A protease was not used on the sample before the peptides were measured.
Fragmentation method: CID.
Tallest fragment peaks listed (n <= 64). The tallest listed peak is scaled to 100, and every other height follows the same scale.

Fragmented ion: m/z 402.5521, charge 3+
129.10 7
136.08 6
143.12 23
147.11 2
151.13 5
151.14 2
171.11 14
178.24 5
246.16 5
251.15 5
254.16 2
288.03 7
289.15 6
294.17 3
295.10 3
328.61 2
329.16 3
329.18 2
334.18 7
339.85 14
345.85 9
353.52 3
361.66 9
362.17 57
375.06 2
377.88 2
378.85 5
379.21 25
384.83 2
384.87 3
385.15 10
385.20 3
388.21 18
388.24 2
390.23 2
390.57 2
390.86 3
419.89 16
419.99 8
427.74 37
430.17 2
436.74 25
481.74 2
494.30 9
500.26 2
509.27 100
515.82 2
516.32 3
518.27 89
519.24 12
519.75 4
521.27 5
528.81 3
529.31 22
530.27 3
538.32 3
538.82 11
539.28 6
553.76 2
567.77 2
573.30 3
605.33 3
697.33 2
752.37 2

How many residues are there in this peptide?
Length: 10 residues.

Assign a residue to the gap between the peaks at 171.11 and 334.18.
Spacing 163.07 -> tyrosine (Y), residue mass 163.06.

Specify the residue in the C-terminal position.
It is lysine (K).

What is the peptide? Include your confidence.
1) GIYPHEPKHK (confidence 0.99)

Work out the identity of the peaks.
y1-H2O 129.10
imm(Y) 136.08
a2 143.12
y1 147.11
b2 171.11
b3 334.18
y8 3+ 345.85
y6-H2O 2+ 379.21
y6 2+ 388.21
y7-H2O 2+ 427.74
y7 2+ 436.74
y8-H2O 2+ 509.27
y8 2+ 518.27
b9-H2O 2+ 521.27
b9 2+ 530.27
b6 697.33